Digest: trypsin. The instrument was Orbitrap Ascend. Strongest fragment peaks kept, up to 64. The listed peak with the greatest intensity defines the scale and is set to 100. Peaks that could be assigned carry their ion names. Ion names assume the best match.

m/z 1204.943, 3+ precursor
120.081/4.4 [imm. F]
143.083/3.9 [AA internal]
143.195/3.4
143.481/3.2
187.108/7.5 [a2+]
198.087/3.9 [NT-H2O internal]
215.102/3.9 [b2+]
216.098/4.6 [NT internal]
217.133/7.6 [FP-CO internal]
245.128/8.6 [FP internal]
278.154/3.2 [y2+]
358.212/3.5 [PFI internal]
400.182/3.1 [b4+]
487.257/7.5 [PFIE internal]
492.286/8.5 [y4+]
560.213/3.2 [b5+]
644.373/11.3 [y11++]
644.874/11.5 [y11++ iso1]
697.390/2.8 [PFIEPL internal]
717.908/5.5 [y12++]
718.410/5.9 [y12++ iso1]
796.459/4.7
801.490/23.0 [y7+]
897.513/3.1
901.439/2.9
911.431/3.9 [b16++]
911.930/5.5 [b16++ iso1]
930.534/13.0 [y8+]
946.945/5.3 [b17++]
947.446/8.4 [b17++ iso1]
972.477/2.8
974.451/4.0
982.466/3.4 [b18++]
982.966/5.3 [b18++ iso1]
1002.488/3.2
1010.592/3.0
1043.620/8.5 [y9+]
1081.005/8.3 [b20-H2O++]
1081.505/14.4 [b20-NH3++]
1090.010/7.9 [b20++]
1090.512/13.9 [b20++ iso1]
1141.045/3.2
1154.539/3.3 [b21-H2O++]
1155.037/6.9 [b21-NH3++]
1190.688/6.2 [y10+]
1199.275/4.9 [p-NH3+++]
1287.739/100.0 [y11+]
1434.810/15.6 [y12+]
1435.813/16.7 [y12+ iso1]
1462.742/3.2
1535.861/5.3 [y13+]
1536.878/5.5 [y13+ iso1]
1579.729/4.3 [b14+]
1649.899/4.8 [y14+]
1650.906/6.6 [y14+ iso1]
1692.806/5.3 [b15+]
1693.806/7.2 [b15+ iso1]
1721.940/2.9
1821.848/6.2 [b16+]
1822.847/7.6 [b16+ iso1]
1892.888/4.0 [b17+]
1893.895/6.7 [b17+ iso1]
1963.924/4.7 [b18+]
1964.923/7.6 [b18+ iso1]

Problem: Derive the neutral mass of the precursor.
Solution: With 1.00728 as the proton mass, (m/z − 1.00728) × 3 = 3611.807 Da.

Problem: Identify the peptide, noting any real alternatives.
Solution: DVANC(+57.02)LFTALSHSYLEAANTFPFIEPLVTLMK
Estimated probability: 99%

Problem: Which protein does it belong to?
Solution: Condensin complex subunit 1 (dpy-28, Q9U2M1), residues 289 to 320.

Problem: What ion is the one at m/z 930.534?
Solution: Peak at m/z 930.534, assigned y8+: the last 8 residues (EPLVTLMK), charge 1+.

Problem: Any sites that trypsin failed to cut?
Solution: No missed cleavages.